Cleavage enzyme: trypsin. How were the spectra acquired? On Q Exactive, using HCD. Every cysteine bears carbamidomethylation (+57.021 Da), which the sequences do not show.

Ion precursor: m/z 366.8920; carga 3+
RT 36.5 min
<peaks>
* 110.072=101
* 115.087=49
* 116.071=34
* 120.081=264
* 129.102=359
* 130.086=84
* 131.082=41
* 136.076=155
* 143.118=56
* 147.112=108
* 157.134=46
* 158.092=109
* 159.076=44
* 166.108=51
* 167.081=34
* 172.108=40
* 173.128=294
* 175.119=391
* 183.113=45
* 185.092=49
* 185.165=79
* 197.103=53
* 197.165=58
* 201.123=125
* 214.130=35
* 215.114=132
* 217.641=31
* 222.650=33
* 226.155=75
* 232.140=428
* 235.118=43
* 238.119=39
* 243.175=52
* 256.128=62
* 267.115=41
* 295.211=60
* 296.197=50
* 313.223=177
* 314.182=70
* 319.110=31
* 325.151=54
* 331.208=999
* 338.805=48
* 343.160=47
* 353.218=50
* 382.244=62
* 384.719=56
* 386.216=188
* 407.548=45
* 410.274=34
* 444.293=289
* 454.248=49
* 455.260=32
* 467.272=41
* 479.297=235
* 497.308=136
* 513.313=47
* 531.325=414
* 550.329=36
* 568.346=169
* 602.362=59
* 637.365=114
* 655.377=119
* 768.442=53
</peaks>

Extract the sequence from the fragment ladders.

The precursor appears at m/z 366.8920 with charge 3+; its neutral mass is 1097.654 Da.

The y-ion series, read from the C-terminus, with a start of 19.018 (water plus a proton):
y1 175.119: +156.101 = R
y2 232.140: +57.021 = G
y3 331.208: +99.068 = V
y4 444.293: +113.085 = L/I
y5 531.325: +87.032 = S
y6 602.362: +71.037 = A
Whole peptide (MH+) minus the last y ion: 496.30 = a stretch that the mass alone does not identify

b series | from N-terminus | start H+ (1.007):
b? 313.223: +312.216 = a gap consistent with R + R
b? 410.274: +97.051 = P
b? 497.308: +87.034 = S
b? 568.346: +71.038 = A
b? 655.377: +87.031 = S

Putting the steps together: (312.216 Da)PSASLVGR. This is not a full sequence. L is written for L/I.

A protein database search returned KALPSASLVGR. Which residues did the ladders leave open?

KAL weighs 312.216, for the gap of 312.216.
The whole peptide comes to 1097.656 Da, against 1097.654 measured.

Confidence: 0.99
What each peak is:
- 331.208: y3
- 232.140: y2
- 531.325: y5
- 175.119: y1
- 173.128: internal SL-CO
- 444.293: y4
- 479.297: b5-H2O
- 313.223: b3
- 568.346: b6
- 497.308: b5
- 215.114: y2-NH3
- 201.123: internal SL
- 655.377: b7
- 637.365: b7-H2O
- 158.092: y1-NH3
- 314.182: y3-NH3
- 256.128: internal PSA
- 295.211: b3-H2O
- 602.362: y6
- 384.719: y8-H2O^2
- 768.442: y8-H2O
- 166.108: y3^2
- 296.197: b3-NH3
- 185.092: internal PS
- 343.160: internal PSAS
- 513.313: y5-H2O
- 183.113: b2-NH3
- 159.076: internal SA
- 131.082: internal SA-CO
- 238.119: internal PSA-H2O
- 550.329: b6-H2O
- 214.130: y2-H2O
- 167.081: internal PS-H2O
- 410.274: b4
- 222.650: y4^2